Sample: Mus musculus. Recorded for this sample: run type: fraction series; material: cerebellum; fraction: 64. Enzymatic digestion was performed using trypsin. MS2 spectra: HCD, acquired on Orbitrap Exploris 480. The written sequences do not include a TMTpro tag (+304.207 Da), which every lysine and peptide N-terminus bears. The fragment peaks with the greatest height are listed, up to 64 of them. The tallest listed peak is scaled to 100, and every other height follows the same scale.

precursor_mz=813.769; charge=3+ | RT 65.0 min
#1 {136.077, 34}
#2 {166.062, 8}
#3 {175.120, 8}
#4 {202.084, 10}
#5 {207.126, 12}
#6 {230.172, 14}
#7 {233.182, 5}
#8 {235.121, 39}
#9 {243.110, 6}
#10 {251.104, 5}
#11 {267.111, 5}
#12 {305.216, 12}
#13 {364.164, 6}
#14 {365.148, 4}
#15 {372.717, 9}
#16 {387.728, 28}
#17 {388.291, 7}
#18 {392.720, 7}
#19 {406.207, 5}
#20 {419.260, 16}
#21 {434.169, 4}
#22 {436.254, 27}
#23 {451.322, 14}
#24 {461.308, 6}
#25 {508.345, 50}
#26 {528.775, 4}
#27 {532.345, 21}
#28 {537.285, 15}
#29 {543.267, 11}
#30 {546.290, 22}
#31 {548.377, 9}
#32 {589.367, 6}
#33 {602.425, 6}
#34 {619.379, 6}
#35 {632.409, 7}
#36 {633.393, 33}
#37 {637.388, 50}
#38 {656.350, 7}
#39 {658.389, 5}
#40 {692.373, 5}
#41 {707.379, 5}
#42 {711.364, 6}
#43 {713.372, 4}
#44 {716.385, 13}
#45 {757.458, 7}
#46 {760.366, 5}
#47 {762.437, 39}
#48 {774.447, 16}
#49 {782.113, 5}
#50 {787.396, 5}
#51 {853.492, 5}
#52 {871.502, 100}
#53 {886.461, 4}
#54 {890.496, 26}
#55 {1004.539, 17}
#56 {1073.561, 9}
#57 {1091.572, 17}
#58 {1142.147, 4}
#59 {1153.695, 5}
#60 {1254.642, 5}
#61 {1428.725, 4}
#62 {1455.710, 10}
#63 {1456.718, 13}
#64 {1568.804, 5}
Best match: NLTEQNSYSNIPHEGK [0.99]
Intensity explained: 73% | Bonds covered: 14 of 15 | From protein: Constitutive coactivator of PPAR-gamma-like protein 1 (FAM120A, Q6A0A9) | Organism: Mus musculus | Observed mass: 2438.285 Da | Order not shown by the fragments: S9-N10
Peak assignments:
| m/z | ion |
|---|---|
| 451.32 | y1+ |
| 508.35 | y2+ |
| 637.39 | y3+ |
| 774.45 | y4+ |
| 387.73 | y4++ |
| 871.50 | y5+ |
| 436.25 | y5++ |
| 419.26 | b1+ |
| 532.35 | b2+ |
| 633.39 | b3+ |
| 762.44 | b4+ |
| 890.50 | b5+ |
| 1004.54 | b6+ |
| 1091.57 | b7+ |
| 1254.64 | b8+ |
| 1455.71 | b10+ |
| 1568.80 | b11+ |
| 619.38 | y3-H2O+ |
| 853.49 | y5-H2O+ |
| 1073.56 | b7-H2O+ |
| 202.08 | internal NS |
| 207.13 | internal PH-CO |
| 235.12 | internal PH |
| 243.11 | internal QN |
| 251.10 | internal SY |
| 267.11 | internal HE |
| 364.16 | internal PHE |
| 365.15 | internal NSY |
| 136.08 | imm. Y |
| 305.22 | tag ion |
| 1456.72 | b10+ 13C |